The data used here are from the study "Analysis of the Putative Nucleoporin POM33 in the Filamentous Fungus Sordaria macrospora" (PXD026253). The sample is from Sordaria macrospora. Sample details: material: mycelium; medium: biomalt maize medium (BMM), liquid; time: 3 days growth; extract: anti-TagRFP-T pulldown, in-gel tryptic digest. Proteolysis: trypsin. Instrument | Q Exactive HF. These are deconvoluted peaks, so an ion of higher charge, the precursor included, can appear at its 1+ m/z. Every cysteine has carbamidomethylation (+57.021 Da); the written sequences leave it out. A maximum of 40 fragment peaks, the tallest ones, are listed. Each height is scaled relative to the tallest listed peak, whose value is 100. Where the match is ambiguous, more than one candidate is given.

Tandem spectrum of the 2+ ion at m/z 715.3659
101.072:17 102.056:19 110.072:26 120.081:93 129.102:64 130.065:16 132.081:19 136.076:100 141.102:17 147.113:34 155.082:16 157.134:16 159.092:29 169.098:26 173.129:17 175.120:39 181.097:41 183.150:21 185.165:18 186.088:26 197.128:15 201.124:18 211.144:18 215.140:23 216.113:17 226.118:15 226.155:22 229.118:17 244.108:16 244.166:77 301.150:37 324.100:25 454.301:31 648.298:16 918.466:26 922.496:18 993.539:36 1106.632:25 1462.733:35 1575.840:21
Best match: YCLAYSDLGVLR, 90%
Chemical formula: C64H100N16O19S
Theoretical neutral mass: 1428.7071 Da
Matched intensity: 21%
Source protein: THO complex subunit 3 (SMACR_04264, A0A8S8ZPG3)
Organism: Sordaria macrospora
Observed mass: 1428.717 Da
Order taken from the database: Y1-C2, Y5-L11
What each peak is:
* 175.120 = y1
* 922.496 = y8
* 993.539 = y9
* 1106.632 = y10
* 324.100 = b2
* 136.076 = Imm-Y